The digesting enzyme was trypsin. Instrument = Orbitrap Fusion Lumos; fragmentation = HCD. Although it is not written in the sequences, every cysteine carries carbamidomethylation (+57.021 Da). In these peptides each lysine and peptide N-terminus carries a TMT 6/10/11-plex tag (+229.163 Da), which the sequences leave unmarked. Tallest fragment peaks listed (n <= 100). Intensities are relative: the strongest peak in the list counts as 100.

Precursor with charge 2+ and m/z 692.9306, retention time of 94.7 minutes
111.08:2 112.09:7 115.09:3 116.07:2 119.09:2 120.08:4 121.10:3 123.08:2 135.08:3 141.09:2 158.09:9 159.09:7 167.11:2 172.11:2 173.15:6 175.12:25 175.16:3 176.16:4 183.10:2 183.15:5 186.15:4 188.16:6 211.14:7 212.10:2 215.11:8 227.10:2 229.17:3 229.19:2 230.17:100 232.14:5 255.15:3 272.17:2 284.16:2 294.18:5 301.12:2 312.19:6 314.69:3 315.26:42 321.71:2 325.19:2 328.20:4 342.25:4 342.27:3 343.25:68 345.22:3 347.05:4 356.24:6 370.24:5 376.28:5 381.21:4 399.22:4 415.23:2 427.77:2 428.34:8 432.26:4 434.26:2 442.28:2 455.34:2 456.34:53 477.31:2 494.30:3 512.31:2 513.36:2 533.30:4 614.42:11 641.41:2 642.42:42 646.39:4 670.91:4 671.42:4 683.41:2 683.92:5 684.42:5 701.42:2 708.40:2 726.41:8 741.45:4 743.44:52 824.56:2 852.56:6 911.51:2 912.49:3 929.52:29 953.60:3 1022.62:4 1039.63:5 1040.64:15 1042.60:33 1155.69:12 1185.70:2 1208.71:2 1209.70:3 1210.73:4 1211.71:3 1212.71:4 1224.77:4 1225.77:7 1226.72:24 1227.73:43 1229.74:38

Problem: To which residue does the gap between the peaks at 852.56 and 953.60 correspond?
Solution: The observed gap, 101.04, agrees with the residue mass of threonine (T), 101.05.

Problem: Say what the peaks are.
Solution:
ion	m/z
immonium R-NH3	112.09
y1-NH3	158.09
immonium W	159.09
y1	175.12
internal PL-CO	183.15
internal PL	211.14
y2-NH3	215.11
tag ion	230.17
y2	232.14
internal PLT-H2O	294.18
internal PLT	312.19
a1	315.26
y3-NH3	328.20
b1	343.25
y3	345.22
internal PLTS	399.22
y4-NH3	415.23
a2	428.34
y4	432.26
b2	456.34
internal PLTSL	512.31
y5	533.30
a3	614.42
b3	642.42
y6	646.39
prec-H2O²⁺	683.92
prec-NH3²⁺	684.42
y7-NH3	726.41
y7	743.44
a5	824.56
b5	852.56
y8-H2O	911.51
y8-NH3	912.49
y8	929.52
b6	953.60
b7-H2O	1022.62
b7	1040.64
y9	1042.60

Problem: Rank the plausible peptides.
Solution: LLWPLTSLGR - very strong, 99%

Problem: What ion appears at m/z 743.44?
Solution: It is y7 at m/z 743.44: the last 7 residues (PLTSLGR), charge 1+.

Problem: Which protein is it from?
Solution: ATPase (Synpcc7942_2109, Q31LD0), residues 297 to 306; the same sequence is also encoded elsewhere (other genes: 1).

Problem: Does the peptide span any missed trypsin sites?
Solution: The peptide contains none.

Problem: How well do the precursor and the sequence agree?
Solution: The error is +1.8 ppm relative to the theoretical m/z of 692.9293.